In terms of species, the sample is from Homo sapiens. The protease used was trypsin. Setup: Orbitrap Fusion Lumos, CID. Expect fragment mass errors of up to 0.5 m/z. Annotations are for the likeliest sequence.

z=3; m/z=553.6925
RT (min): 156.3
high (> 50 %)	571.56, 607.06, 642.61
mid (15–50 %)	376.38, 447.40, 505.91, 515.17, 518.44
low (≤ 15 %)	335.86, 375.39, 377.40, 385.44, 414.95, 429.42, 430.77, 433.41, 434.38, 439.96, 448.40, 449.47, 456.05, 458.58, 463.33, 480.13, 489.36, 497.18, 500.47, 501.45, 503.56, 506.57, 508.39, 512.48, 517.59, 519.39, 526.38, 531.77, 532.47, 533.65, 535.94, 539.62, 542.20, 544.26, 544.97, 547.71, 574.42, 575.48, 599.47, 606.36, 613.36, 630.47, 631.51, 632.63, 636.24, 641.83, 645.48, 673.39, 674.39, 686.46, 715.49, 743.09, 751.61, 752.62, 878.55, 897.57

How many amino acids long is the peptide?
Residues: 12.

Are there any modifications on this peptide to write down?
Yes. What should be reported: a TMT 6/10/11-plex tag on the N-terminus and a TMT 6/10/11-plex tag on K12.

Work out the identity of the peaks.
  376.38 y1
  377.40 y1 M+1
  447.40 y2
  448.40 y2 M+1
  505.91 b8-H2O++
  515.17 b8++
  518.44 y3
  519.39 y3 M+1
  571.56 b9++
  607.06 b10++
  631.51 y4
  632.63 y4 M+1
  642.61 b11++
  715.49 b5

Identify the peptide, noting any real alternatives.
(tmt)-MAVAIISILAAK(tmt) (prob. 99%)

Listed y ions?
y1, y2, y3 and y4.

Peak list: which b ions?
b5, b8, b9, b10 and b11.